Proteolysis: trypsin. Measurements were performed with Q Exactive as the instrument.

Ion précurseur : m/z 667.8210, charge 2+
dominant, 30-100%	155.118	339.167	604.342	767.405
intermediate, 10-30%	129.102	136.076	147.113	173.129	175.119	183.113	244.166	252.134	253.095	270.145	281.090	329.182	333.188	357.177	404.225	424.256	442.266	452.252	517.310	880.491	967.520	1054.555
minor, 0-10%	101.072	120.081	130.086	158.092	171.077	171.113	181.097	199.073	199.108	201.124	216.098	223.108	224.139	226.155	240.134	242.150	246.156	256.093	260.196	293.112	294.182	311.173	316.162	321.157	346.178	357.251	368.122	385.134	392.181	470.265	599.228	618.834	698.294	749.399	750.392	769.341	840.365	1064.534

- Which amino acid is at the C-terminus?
  Arginine, i.e. R.

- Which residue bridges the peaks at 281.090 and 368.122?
  With a residue mass of 87.032, serine (S) matches the gap of 87.032.

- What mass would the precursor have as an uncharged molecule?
  Subtract 1.00728 from the m/z and multiply the result by 2: 1333.627 Da.

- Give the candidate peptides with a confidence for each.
  S[Phospho]ISSIYSLASAR 95%

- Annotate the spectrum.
  767.41 [y7], 604.34 [y6], 175.12 [y1], 253.10 [a2], 880.49 [y8], 270.15 [b3-H3PO4], 1054.56 [y10], 967.52 [y9], 183.11 [b2-H3PO4], 404.23 [y4], 281.09 [b2], 173.13 [IS-CO internal], 357.18 [b4-H3PO4], 136.08 [Imm-Y], 333.19 [y3], 517.31 [y5], 201.12 [IS internal], 368.12 [b3], 158.09 [y1-NH3], 749.40 [y7-H2O], 316.16 [y3-NH3], 470.27 [b5-H3PO4], 246.16 [y2], 618.83 [prec-H3PO4^2+]

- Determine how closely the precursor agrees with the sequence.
  The m/z calculates to 667.8212, so the error is -0.3 ppm.

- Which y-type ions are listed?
  y1, y2, y3, y4, y5, y6, y7, y8, y9 and y10.